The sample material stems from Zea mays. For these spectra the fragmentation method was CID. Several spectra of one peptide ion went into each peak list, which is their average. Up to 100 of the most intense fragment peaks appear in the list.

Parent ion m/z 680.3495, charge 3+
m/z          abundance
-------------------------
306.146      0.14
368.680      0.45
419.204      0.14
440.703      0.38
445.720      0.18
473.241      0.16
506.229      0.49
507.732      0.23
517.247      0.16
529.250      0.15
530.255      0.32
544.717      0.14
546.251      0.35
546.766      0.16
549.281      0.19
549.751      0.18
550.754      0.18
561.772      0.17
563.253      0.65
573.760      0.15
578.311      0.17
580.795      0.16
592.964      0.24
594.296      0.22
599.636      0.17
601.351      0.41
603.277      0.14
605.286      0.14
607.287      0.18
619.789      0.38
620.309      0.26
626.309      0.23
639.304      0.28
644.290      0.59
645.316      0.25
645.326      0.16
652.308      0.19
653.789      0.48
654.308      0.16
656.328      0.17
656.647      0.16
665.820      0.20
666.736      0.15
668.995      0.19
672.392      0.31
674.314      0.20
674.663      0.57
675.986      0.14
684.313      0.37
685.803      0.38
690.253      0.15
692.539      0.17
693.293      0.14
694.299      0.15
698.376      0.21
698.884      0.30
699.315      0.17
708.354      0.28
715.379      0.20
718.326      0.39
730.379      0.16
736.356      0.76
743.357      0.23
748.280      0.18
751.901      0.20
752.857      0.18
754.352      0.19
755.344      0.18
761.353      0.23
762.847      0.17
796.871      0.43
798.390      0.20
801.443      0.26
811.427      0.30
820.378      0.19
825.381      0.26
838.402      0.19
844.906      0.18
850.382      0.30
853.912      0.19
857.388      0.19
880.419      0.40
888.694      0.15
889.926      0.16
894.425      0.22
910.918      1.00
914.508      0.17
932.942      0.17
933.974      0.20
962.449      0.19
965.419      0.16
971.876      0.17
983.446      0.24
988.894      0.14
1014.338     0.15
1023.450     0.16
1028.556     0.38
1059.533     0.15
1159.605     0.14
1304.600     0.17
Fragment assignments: 601.351 y5, 672.392 y6 +A, 801.443 y7 +E, 914.508 y8 +I, 1028.556 y9 +N, 1159.605 y10 +M, 698.376 y12^2 +VH, 820.378 y14^2 +ED, 529.250 b4, 644.290 b5 +D, 743.357 b6 +V, 880.419 b7 +H, 440.703 b7^2, 506.229 b8^2 +M, 563.253 b9^2 +N, 619.789 b10^2 +I, 684.313 b11^2 +E, 755.344 b13^2 +AA, 932.942 b16^2 +LIE, 889.926 y15-NH3^2, 674.314 p-H2O^3, 674.663 p-NH3^3, 698.884 y12^2 isotope
ID: KDREDVHMNIEAALIER
Probability: 0.99
PTMs: none